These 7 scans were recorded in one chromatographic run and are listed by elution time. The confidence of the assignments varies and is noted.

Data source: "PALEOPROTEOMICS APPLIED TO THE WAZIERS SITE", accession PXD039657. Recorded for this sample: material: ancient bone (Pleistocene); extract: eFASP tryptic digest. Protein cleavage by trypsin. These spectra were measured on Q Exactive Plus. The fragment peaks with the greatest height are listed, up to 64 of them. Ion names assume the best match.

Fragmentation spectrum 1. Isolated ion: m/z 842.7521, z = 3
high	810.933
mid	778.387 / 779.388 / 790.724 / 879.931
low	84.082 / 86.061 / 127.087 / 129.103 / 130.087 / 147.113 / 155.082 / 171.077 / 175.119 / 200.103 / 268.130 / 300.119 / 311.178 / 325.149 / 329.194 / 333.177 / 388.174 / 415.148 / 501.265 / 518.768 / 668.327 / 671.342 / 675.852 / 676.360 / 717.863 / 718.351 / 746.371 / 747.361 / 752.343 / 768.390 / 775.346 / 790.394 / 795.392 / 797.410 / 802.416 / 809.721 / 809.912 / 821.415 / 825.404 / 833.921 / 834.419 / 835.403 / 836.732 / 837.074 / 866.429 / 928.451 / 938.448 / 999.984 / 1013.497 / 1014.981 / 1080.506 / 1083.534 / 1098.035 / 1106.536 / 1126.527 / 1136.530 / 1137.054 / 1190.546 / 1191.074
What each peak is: 147.11 -> y1 +K; 333.18 -> y3 +GE; 501.27 -> y5 +PA; 671.34 -> y7 +P(ox)G; 768.39 -> y8 +P; 825.40 -> y9 +G; 938.45 -> y10 +P(ox); 155.08 -> b2 +GP; 311.18 -> b3 +R; 518.77 -> b11^2; 668.33 -> b14^2 +P(ox)GE; 717.86 -> b15^2 +V; 746.37 -> b16^2 +G; 879.93 -> b19^2 +PP(ox)G; 928.45 -> b20^2 +P; 1013.50 -> b22^2 +P(ox)G; 1190.55 -> b26^2; 129.10 -> y1-H2O; 130.09 -> y1-NH3; 127.09 -> a2; 836.73 -> precursor-H2O^3; 837.07 -> precursor-NH3^3; 268.13 -> GPP(ox) internal; 300.12 -> P(ox)GE internal; 325.15 -> GPP(ox)G internal; 84.08 -> K-NH3 immonium
Best match: GPRGETGPAGRP(ox)GEVGPP(ox)GPP(ox)GPAGEK
Estimated probability: 40%
Lower-ranked matches: nothing close

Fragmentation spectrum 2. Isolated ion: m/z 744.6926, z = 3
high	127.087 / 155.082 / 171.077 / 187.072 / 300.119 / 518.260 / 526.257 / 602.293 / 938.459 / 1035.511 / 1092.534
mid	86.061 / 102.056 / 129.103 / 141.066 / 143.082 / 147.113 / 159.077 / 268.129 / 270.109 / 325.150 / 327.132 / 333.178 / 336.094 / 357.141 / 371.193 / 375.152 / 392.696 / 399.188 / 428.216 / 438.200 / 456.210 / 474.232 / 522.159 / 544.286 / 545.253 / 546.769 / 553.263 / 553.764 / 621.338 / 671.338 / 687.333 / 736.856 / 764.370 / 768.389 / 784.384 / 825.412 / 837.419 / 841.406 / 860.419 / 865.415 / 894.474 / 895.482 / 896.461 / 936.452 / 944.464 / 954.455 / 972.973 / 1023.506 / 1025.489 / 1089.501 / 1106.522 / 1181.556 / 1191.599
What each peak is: 147.11 -> y1 +K; 333.18 -> y3 +GE; 671.34 -> y7; 768.39 -> y8 +P; 825.41 -> y9 +G; 938.46 -> y10 +P(ox); 1035.51 -> y11 +P; 518.26 -> y11^2; 1092.53 -> y12 +G; 546.77 -> y12^2; 1191.60 -> y13 +V; 944.46 -> y20^2; 972.97 -> y21^2 +G; 1023.51 -> y22^2 +T; 187.07 -> b2 +GE; 129.10 -> y1-H2O; 736.86 -> y16-H2O^2; 270.11 -> b3-H2O; 327.13 -> b4-H2O; 159.08 -> a2; 268.13 -> GPP(ox) internal; 300.12 -> P(ox)GE internal; 325.15 -> GPP(ox)G internal; 399.19 -> P(ox)GEV internal; 438.20 -> P(ox)GPP(ox)G internal; 456.21 -> P(ox)GEVG internal; 553.26 -> P(ox)GEVGP internal; 102.06 -> E immonium
Best match: GETGP(ox)AGRP(ox)GEVGPP(ox)GPP(ox)GPAGEK
Estimated probability: 15%
Lower-ranked matches: GETGPAGRP(ox)GEVGPP(ox)GP(ox)P(ox)GPAGEK, probability 5%; GETGPAGRP(ox)GEVGPP(ox)GPP(ox)GP(ox)AGEK, probability 5%

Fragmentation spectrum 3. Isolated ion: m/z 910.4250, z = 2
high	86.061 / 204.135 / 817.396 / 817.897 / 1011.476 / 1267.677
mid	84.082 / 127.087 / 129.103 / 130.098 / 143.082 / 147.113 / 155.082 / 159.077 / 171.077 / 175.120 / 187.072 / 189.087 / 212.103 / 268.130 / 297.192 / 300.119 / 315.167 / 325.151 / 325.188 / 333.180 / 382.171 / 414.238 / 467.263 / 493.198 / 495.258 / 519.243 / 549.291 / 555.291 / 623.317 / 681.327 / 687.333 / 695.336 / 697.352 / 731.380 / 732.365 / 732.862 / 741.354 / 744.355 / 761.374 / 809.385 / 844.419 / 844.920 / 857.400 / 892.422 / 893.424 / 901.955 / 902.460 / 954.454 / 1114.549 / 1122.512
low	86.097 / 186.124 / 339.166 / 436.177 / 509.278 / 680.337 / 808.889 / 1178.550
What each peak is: no ion series assigned
Best match: no peptide assigned

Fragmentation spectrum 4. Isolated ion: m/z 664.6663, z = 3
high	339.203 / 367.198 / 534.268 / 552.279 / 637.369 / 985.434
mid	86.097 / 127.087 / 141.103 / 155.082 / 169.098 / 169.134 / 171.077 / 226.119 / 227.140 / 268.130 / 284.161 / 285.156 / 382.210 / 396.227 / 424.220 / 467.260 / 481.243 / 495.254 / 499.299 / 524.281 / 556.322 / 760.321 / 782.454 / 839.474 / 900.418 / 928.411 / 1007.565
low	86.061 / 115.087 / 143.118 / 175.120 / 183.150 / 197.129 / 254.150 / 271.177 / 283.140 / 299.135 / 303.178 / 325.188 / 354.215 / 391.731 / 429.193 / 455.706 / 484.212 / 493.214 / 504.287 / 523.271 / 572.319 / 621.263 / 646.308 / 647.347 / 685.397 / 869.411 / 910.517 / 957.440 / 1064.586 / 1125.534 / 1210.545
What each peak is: 175.12 -> y1 +R; 303.18 -> y3 +GA; 499.30 -> y5 +PV; 556.32 -> y6 +G; 782.45 -> y8 +P(ox)I; 391.73 -> y8^2; 839.47 -> y9 +G; 910.52 -> y10 +A; 1007.57 -> y11 +P; 504.29 -> y11^2; 1064.59 -> y12 +G; 760.32 -> b8; 429.19 -> b9^2 +P; 928.41 -> b10 +A; 985.43 -> b11 +G; 1210.55 -> b14 +PAG; 524.28 -> y12-NH3^2; 455.71 -> b10-H2O^2; 484.21 -> b11-H2O^2; 900.42 -> a10; 957.44 -> a11; 226.12 -> GPA internal; 254.15 -> GPV internal; 283.14 -> GPAG internal; 284.16 -> GP(ox)I internal; 325.19 -> PVGA internal; 86.10 -> L/I immonium
Best match: SGDRGETGPAGPAGP(ox)IGPVGAR
Estimated probability: 60%
Lower-ranked matches: nothing close

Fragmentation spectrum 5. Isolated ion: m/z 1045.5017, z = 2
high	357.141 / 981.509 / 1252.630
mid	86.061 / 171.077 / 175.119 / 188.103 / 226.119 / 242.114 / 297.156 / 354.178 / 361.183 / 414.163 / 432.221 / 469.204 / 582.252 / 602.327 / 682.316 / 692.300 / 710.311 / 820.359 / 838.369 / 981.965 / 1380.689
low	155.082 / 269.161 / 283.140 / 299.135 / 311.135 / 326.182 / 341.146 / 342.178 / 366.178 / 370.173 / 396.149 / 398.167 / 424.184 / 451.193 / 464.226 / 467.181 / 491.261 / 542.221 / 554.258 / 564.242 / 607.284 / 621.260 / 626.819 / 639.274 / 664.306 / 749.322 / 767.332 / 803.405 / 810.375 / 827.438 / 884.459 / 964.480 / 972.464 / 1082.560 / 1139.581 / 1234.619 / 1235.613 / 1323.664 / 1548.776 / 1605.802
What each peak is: 175.12 -> y1 +R; 361.18 -> y3 +GQ(deam); 432.22 -> y4 +A; 602.33 -> y6 +GI; 827.44 -> y8 +PQ; 884.46 -> y9 +G; 981.51 -> y10 +P; 1082.56 -> y11 +T; 1139.58 -> y12 +G; 242.11 -> b3 +GSP; 299.14 -> b4 +G; 964.48 -> y10-NH3; 226.12 -> GPA internal; 283.14 -> GPQ internal; 297.16 -> PAGA internal; 341.15 -> DGPA internal; 357.14 -> PGSD internal; 414.16 -> PGSDG internal
Best match: GSPGSDGPAGAPGTPGPQGIAGQ(deam)R
Estimated probability: 85%
Lower-ranked matches: nothing close
Molecular formula: C86H136N28O33; Cleavages seen: 11 of 23; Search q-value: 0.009

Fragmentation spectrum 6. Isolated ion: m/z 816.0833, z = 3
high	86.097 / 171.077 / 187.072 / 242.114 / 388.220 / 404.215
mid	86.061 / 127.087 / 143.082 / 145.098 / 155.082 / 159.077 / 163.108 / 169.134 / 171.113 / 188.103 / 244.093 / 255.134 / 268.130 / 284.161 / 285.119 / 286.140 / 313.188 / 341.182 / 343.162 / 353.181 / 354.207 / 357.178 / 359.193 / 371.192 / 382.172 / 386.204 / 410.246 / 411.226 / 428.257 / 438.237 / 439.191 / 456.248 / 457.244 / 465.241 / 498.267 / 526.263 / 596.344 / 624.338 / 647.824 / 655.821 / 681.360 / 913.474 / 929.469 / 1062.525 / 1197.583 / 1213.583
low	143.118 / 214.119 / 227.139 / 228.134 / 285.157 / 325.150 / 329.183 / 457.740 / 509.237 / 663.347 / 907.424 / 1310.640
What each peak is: no ion series assigned
Best match: no peptide assigned

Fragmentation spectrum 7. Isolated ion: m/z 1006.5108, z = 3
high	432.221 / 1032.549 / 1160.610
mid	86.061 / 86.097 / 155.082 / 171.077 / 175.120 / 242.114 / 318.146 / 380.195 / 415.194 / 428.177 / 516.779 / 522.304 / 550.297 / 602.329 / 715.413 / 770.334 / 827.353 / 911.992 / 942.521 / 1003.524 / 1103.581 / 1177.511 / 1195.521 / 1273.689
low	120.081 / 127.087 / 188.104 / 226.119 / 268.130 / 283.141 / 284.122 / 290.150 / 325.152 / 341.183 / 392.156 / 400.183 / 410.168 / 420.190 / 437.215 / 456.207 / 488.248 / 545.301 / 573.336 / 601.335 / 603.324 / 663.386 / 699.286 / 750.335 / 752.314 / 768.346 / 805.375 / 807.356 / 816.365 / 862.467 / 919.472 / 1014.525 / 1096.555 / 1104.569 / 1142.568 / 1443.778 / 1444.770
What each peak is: 175.12 -> y1 +R; 432.22 -> y4 +P(ox)GS; 545.30 -> y5 +L; 602.33 -> y6 +G; 715.41 -> y7 +L; 862.47 -> y8 +F; 1032.55 -> y10 +P(ox)G; 516.78 -> y10^2; 1103.58 -> y11 +A; 1160.61 -> y12 +G; 1273.69 -> y13 +L; 1443.78 -> y15 +GL; 911.99 -> y19^2; 155.08 -> b2 +GP; 242.11 -> b3 +S; 428.18 -> b5 +GE; 699.29 -> b8 +P(ox)GT; 770.33 -> b9 +A; 827.35 -> b10 +G; 1195.52 -> b14; 415.19 -> y4-NH3; 1014.53 -> y10-H2O; 410.17 -> b5-H2O; 752.31 -> b9-H2O; 1177.51 -> b14-H2O; 127.09 -> a2; 400.18 -> a5; 171.08 -> P(ox)G internal; 226.12 -> PQ internal; 268.13 -> GPP(ox) internal; 283.14 -> GPQ internal; 318.15 -> P(ox)GF internal; 325.15 -> GPP(ox)G internal; 341.18 -> GLP(ox)G internal; 380.20 -> PGPQ internal; 437.22 -> PGPQG internal; 488.25 -> P(ox)GFLG internal; 550.30 -> PGPQGL internal; 601.34 -> P(ox)GFLGL internal; 86.10 -> L/I immonium; 120.08 -> F immonium; 1444.77 -> y15 13C
Best match: GPSGEP(ox)GTAGPP(ox)GTPGPQGLLGAP(ox)GFLGLP(ox)GSR
Estimated probability: 70%
Lower-ranked matches: nothing close